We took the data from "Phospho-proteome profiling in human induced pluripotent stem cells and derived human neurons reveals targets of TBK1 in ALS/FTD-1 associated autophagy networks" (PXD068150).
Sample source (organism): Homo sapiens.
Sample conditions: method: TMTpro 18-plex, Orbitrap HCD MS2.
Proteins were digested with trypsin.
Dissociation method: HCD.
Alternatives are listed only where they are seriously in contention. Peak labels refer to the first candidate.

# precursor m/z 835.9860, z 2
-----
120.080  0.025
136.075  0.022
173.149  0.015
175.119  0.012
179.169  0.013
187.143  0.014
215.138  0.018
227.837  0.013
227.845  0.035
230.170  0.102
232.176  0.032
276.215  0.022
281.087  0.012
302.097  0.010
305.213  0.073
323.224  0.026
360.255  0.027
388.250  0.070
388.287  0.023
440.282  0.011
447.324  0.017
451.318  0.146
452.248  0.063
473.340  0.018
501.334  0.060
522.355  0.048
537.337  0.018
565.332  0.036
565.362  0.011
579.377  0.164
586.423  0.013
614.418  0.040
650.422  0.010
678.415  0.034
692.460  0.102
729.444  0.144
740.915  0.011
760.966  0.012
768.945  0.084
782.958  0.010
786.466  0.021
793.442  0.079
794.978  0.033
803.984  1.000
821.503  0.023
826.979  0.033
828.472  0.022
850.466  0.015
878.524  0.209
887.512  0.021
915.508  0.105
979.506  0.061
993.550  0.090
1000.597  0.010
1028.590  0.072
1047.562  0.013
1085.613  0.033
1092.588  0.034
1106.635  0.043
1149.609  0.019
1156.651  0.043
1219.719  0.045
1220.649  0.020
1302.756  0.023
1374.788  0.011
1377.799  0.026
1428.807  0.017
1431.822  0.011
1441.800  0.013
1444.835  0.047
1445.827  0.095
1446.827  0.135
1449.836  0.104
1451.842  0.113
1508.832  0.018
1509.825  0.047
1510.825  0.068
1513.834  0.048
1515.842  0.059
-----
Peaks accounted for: int DGE = 302.097; whole tag = 305.213; y1 = 451.318; b1 = 452.248; b2-CH4SO = 501.334; y2 = 522.355; a2 = 537.337; b2 = 565.332; y3 = 579.377; b3-CH4SO = 614.418; a3 = 650.422; b3 = 678.415; y4 = 692.460; b4-CH4SO = 729.444; b5-CH4SO = 786.466; b4 = 793.442; p-CH4SO^2+ = 803.984; y5 = 821.503; p-H2O^2+ = 826.979; b5 = 850.466; y6 = 878.524; b6-CH4SO = 915.508; b6 = 979.506; y7 = 993.550; b7-CH4SO = 1028.590; b8-CH4SO = 1085.613; b7 = 1092.588; y8 = 1106.635; b8 = 1149.609; b9-CH4SO = 1156.651; y9 = 1219.719; b9 = 1220.649
Likeliest peptide: (tmtpro)-M(ox)LLDGEIGAK(tmtpro)
Chance of being right: 99%
Mods: a TMTpro tag on the N-terminus, oxidation on M1 and a TMTpro tag on K10; Elemental formula: C61[13C]14H129N13[15N]4O22S; Calculated mass: 1669.9570 Da; Matched intensity: 64%; Bonds covered: 9 of 9; Observed mass: 1669.957 Da